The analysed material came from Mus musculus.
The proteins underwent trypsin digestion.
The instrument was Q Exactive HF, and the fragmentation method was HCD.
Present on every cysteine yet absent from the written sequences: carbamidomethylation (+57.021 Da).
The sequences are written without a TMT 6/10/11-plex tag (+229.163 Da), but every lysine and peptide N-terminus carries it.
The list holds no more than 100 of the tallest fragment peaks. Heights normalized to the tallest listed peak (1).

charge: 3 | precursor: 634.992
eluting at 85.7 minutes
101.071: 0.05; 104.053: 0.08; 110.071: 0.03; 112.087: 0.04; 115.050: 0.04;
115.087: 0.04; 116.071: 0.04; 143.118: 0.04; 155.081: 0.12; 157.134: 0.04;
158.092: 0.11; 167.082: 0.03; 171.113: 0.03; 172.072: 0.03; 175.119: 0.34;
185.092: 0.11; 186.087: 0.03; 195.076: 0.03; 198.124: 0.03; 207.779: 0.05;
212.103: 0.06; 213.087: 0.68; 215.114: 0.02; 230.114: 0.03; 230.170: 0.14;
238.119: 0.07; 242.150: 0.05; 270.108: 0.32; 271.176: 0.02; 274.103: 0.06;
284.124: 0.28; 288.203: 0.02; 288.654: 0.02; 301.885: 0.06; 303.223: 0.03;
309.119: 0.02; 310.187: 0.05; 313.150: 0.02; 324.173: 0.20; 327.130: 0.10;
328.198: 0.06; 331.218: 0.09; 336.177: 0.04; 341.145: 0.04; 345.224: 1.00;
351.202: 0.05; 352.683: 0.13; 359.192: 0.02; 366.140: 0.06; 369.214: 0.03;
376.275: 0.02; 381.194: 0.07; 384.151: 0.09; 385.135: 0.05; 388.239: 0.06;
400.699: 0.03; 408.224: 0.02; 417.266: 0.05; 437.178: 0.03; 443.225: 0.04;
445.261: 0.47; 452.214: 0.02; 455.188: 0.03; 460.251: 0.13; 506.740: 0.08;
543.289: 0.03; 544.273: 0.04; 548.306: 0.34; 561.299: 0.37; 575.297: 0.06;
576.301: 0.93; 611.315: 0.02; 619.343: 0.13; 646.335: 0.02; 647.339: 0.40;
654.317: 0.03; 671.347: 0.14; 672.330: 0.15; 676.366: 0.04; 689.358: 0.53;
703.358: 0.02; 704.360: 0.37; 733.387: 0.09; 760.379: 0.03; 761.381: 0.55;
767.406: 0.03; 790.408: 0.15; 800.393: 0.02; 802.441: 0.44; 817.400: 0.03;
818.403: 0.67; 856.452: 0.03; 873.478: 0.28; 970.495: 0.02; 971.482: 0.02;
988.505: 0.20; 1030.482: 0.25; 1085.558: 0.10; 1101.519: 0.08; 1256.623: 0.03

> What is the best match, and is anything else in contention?
TGGMAGGGPDALQTDGLR
Probability correct: 0.99
Alternatives: none

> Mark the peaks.
y1 +R: 175.119
y2 +L: 288.203
y3 +G: 345.224
y4 +D: 460.251
y5 +T: 561.299
y6 +Q: 689.358
y7 +L: 802.441
y8 +A: 873.478
y9 +D: 988.505
y10 +P: 1085.558
y10²⁺: 543.289
y13 +GGG: 1256.623
b1 +T: 331.218
b2 +G: 388.239
b3 +G: 445.261
b4 +M: 576.301
b5 +A: 647.339
b6 +G: 704.360
b7 +G: 761.381
b8 +G: 818.403
b10 +PD: 1030.482
b11 +A: 1101.519
y1-NH3: 158.092
y2-NH3: 271.176
y3-NH3: 328.198
y4-NH3: 443.225
y5-NH3: 544.273
y6-H2O: 671.347
y6-NH3: 672.330
y6-H2O²⁺: 336.177
y8-NH3: 856.452
y9-H2O: 970.495
y9-NH3: 971.482
b8-H2O: 800.393
a1: 303.223
a3: 417.266
a4: 548.306
a5: 619.343
a6: 676.366
a7: 733.387
a8: 790.408
int GG: 115.050
int GL-CO: 143.118
int GP: 155.081
int GL: 171.113
int GGG: 172.072
int PD-CO: 185.092
int AGG: 186.087
int GGP: 212.103
int PD: 213.087
int QT: 230.114
int LQ: 242.150
int GPD: 270.108
int TDG: 274.103
int PDA: 284.124
int GGPD: 327.130
int GPDA: 341.145
immonium Q: 101.071
immonium M: 104.053
immonium R-NH3: 112.087
cleaved tag: 230.170

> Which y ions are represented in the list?
y1, y2, y3, y4, y5, y6, y7, y8, y9, y10 and y13.

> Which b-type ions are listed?
b1, b2, b3, b4, b5, b6, b7, b8, b10 and b11.

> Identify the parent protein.
Synaptopodin-2 (Synpo2, Q91YE8), residues 507 to 524.